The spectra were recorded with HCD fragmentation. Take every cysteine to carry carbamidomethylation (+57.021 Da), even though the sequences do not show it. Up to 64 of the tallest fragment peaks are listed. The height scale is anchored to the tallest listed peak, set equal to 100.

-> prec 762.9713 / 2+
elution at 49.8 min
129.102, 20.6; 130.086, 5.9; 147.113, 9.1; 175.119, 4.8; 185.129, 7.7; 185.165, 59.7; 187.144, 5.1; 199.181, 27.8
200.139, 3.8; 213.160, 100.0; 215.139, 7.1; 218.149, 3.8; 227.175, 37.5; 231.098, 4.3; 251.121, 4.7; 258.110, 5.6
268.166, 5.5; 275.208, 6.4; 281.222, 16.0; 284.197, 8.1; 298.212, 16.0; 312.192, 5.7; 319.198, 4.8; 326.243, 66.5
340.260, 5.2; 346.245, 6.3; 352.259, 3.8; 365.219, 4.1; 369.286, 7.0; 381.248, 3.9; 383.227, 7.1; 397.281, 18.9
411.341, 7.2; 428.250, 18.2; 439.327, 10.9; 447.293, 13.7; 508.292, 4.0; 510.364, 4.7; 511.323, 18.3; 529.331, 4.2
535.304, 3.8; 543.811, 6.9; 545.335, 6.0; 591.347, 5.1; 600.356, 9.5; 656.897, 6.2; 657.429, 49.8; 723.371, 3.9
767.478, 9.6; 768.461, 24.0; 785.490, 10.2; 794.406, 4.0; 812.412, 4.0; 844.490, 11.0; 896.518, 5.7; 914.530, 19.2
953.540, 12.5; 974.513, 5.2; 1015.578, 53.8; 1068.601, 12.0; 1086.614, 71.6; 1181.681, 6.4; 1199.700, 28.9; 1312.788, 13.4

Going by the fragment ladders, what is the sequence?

The precursor has m/z 762.9713 and charge 2+, which gives a neutral mass of 1523.928 Da.

y ladder, starting at 19.018 for water plus a proton, read from the C-terminus:
y1 147.113: +128.095 = K
y2 275.208: +128.095 = K
y3 346.245: +71.037 = A
y4 447.293: +101.048 = T
y6 657.429: +210.136 = perhaps L/I + P (order unknown)
y7 785.490: +128.061 = Q
y8 914.530: +129.040 = E
y9 1015.578: +101.048 = T
y10 1086.614: +71.036 = A
y11 1199.700: +113.086 = L/I
y12 1312.788: +113.088 = L/I
Beyond the last y ion, up to the whole peptide (MH+): 212.15 = perhaps L/I + V (order unknown)

b series read N-terminus first; origin at a proton (1.007):
b2 213.160: +212.153 = perhaps L/I + V (order unknown)
b3 326.243: +113.083 = L/I
b4 439.327: +113.084 = L/I
b5 510.364: +71.037 = A

So far the sequence reads <212.153>LLATEQ<210.136>TAKK, with masses in place of the unread parts. Leu and Ile weigh the same, so both are written L.

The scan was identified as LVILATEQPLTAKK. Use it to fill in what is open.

The gap of 212.153 is LV, calculated 212.152.
The gap of 210.136 is PL, calculated 210.137.
Total: 1523.929 Da calculated, 1523.928 Da from the precursor.

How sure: 0.99
Annotation: 147.113 -> y1; 275.208 -> y2; 346.245 -> y3; 447.293 -> y4; 657.429 -> y6; 785.490 -> y7; 914.530 -> y8; 1015.578 -> y9; 508.292 -> y9++; 1086.614 -> y10; 543.811 -> y10++; 1199.700 -> y11; 600.356 -> y11++; 1312.788 -> y12; 656.897 -> y12++; 213.160 -> b2; 326.243 -> b3; 439.327 -> b4; 510.364 -> b5; 129.102 -> y1-H2O; 130.086 -> y1-NH3; 767.478 -> y7-H2O; 768.461 -> y7-NH3; 896.518 -> y8-H2O; 1068.601 -> y10-H2O; 1181.681 -> y11-H2O; 591.347 -> y11-H2O++; 185.165 -> a2; 185.129 -> internal LA; 187.144 -> internal LT-CO; 199.181 -> internal IL-CO; 200.139 -> internal AK; 215.139 -> internal LT; 227.175 -> internal IL; 231.098 -> internal TE; 258.110 -> internal EQ; 298.212 -> internal ILA; 312.192 -> internal PLT; 383.227 -> internal PLTA; 397.281 -> internal VILA; 511.323 -> internal PLTAK